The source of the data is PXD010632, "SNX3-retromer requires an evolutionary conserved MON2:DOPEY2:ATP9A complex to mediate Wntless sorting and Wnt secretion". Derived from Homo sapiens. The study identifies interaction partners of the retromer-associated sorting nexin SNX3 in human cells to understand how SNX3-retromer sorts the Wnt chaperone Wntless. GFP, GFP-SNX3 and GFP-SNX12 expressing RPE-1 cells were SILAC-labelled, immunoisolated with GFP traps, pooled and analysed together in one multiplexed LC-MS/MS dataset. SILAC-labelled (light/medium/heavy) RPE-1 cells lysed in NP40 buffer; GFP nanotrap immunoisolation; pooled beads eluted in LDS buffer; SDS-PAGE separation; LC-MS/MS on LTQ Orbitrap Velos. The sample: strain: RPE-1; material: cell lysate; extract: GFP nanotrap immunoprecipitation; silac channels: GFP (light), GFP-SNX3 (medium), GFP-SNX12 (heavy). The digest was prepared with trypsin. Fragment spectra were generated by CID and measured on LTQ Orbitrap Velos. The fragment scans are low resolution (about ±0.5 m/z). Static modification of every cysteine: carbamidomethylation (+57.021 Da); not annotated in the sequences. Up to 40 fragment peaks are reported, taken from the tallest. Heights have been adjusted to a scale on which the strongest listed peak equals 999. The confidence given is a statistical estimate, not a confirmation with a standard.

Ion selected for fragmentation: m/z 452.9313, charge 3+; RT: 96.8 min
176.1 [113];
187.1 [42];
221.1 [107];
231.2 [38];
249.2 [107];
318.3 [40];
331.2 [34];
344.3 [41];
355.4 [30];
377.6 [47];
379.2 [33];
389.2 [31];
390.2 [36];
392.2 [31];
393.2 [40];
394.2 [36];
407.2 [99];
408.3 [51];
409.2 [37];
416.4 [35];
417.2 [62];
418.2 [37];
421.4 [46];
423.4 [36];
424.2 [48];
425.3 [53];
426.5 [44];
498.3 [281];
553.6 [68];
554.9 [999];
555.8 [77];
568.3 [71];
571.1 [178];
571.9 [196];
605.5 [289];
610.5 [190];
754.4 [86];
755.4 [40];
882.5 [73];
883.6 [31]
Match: FTLLQSVHIYK[Label:13C(6)15N(2)]
Match probability: 99%
Alternative assignments: n/a
PTMs: a heavy SILAC label on K11
Elemental formula: C59[13C]6H101N13[15N]2O16
Calculated monoisotopic mass: 1355.7693 Da
Intensity explained: 55%
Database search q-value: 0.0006
Protein match: Small ribosomal subunit protein uS10m (MRPS10, P82664)
Location: 118-128
Organism: Homo sapiens
Order not fixed by the main ion series: S6-V7, H8-I9, Y10-K11
Explained peaks:
ion	m/z
y2	318.3
y4	568.3
y6	754.4
y7	882.5
y8^2	498.3
y9^2	554.9
y10^2	605.5
b2	249.2
b3-H2O	344.3
a2	221.1
y6 isotope	755.4
y7 isotope	883.6